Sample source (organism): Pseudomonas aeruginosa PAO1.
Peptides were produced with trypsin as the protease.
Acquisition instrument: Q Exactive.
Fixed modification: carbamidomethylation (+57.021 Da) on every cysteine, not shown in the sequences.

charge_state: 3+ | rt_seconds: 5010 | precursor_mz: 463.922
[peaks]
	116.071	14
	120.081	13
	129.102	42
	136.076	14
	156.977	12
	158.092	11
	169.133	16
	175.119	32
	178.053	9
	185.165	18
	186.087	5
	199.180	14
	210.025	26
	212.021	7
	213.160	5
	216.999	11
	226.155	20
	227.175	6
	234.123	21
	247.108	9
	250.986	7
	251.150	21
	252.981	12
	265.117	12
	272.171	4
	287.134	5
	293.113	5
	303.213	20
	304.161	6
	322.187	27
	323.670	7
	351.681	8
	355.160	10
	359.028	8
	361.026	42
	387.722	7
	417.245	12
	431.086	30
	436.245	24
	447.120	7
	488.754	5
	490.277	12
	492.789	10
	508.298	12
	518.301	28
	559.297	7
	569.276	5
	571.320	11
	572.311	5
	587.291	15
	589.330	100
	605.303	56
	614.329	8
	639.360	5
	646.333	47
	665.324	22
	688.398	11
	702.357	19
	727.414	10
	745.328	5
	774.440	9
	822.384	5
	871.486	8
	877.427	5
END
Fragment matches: 175.119: y1 | 304.161: y2 | 417.245: y3 | 589.330: y5 | 688.398: y6 | 251.150: b2 | 322.187: b3 | 490.277: b5 | 605.303: b6 | 702.357: b7 | 351.681: b7²⁺ | 158.092: y1-NH3 | 287.134: y2-NH3 | 571.320: y5-H2O | 587.291: b6-H2O | 355.160: int APAD
Plausible peptides:
* LHAPADPVATLER: confident, 99%
From protein: AMB antimetabolite synthetase AmbE (ambE, Q9I1H3) | Protein positions: 48-60 | Organism: Pseudomonas aeruginosa